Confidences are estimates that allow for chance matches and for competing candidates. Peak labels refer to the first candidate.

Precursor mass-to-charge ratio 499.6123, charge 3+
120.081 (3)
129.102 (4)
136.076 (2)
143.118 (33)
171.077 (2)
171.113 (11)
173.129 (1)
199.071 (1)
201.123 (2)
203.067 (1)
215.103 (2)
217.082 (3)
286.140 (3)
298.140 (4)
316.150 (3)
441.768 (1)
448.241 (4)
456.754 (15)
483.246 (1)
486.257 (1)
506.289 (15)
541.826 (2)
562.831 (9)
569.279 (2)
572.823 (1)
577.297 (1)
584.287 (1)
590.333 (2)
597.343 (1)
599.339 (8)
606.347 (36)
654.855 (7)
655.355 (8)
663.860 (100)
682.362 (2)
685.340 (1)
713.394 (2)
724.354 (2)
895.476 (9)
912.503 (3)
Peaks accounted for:
- y(8), 912.503
- y(8)^2+, 456.754
- y(9)^2+, 506.289
- y(10)^2+, 562.831
- y(11)^2+, 606.347
- y(12)^2+, 663.860
- y(13)^2+, 713.394
- b(2), 171.113
- b(3), 286.140
- b(5), 486.257
- y(6)-NH3, 685.340
- y(8)-NH3, 895.476
- y(8)-NH3^2+, 448.241
- y(12)-H2O^2+, 654.855
- a(2), 143.118
- internal-SL-CO, 173.129
- internal-SL, 201.123
- internal-DS, 203.067
- internal-VD, 215.103
- internal-DSL-H2O, 298.140
- internal-DSL, 316.150
- y(12)-H2O^2+ isotope, 655.355
Best match: AVDSLVPIGRGQRE - very high
PTMs: none; Calculated monoisotopic mass: 1495.8107 Da; Mass error: +2.9 ppm; Source protein: ATP synthase F(1) complex subunit alpha, mitochondrial (ATP5F1A, P25705); Residues: 195-208; Species: Homo sapiens; Neutral mass: 1495.815 Da

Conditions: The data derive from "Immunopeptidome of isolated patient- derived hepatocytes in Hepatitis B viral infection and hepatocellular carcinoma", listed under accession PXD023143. Sample from Homo sapiens. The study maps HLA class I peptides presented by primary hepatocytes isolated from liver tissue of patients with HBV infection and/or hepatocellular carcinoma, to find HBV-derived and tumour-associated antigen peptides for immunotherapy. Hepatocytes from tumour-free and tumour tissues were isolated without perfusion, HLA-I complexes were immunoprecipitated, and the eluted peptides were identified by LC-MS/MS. Recorded for this sample: extract: HLA-I bound peptides (immunoprecipitation). The analysis was done without digesting the sample with a protease. Recorded with HCD fragmentation (instrument: Orbitrap Fusion Lumos).